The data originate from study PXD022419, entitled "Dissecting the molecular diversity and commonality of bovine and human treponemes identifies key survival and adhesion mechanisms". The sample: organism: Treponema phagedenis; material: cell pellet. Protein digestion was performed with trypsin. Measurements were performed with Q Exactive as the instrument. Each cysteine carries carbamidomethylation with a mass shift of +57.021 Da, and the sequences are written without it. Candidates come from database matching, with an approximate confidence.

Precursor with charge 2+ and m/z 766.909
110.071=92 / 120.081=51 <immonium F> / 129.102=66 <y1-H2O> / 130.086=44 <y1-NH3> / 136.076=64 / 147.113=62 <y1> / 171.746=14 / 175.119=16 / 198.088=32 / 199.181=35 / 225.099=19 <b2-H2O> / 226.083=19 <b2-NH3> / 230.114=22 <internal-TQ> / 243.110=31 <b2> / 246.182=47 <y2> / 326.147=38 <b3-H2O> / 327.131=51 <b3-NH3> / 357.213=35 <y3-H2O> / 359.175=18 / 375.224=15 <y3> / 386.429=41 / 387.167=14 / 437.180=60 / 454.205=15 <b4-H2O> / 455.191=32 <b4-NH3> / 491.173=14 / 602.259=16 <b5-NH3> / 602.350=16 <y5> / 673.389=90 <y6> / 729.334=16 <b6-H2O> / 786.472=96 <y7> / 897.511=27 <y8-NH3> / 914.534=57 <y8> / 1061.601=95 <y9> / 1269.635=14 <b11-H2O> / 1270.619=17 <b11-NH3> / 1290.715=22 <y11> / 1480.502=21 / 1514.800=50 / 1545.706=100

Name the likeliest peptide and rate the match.
QNTQFQLANLEVK
Assignment confidence: 99%

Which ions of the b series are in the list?
b2.